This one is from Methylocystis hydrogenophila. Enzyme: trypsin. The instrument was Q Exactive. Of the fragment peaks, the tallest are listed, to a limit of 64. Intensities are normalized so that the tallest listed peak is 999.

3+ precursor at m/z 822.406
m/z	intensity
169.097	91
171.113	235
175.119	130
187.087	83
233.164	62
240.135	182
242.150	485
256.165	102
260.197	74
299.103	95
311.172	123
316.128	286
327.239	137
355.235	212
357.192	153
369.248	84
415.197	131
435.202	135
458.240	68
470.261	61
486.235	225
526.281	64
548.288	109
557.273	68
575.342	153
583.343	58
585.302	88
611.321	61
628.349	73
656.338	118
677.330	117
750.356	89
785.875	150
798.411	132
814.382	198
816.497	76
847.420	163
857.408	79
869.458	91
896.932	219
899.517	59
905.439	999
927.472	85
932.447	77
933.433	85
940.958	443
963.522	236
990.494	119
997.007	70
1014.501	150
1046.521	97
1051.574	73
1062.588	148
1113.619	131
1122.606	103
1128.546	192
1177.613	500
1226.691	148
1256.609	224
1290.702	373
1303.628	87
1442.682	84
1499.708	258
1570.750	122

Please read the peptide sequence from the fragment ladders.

Precursor m/z = 822.406, charge = 3+, neutral mass = 2464.196 Da.

From a start of water plus a proton (19.018), the y ions read from the C-terminal end:
y1 175.119: +156.101 = R
y3 435.202: +260.083 = a mass that would fit E + M
y4 548.288: +113.086 = L/I
y5 677.330: +129.042 = E
y6 814.382: +137.052 = H
y7 927.472: +113.090 = L/I
y8 1014.501: +87.029 = S
y9 1128.546: +114.045 = N
y10 1256.609: +128.063 = Q
y11 1442.682: +186.073 = W
y12 1499.708: +57.026 = G
y13 1570.750: +71.042 = A
The last y ion falls 894.45 short of MH+, which corresponds to a gap, left open

With a proton (1.007) as the starting point, the b ladder from the N-terminus reads:
b2 171.113: +170.106 = a mass that would fit A + V, or G + L/I
b3 357.192: +186.079 = W
b4 486.235: +129.043 = E
b5 585.302: +99.067 = V
b6 656.338: +71.036 = A

Across the two ladders, b 656.338 to the complement of y 1570.750: 239.12 = a gap, left open

From these steps alone: <170.106>WEVA<239.12>AGWQNSLHEL<260.083>R. I and L are not distinguished.

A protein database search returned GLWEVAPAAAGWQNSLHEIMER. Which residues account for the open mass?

170.106 Da is GL, whose residues add up to 170.106.
239.12 Da is PAA, whose residues add up to 239.127.
260.083 Da is ME, whose residues add up to 260.083.
Total: 2464.196 Da calculated, 2464.196 Da from the precursor.

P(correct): 0.99
Peak assignments:
y16++	905.44
y17++	940.96
int(WE)	316.13
y12	1499.71
b2	171.11
b4	486.24
y10	1256.61
y16-NH3++	896.93
y6	814.38
y9	1128.55
int(APA)	240.14
b3	357.19
y13++	785.88
y8	1014.50
y3	435.20
int(WEV)	415.20
y1	175.12
int(APAA)	311.17
y13	1570.75
y18++	990.49
b6	656.34
y5	677.33
y4	548.29
int(AP)	169.10
y12++	750.36
b5	585.30
y7	927.47
y11	1442.68
y17-NH3++	932.45
a6	628.35
a4	458.24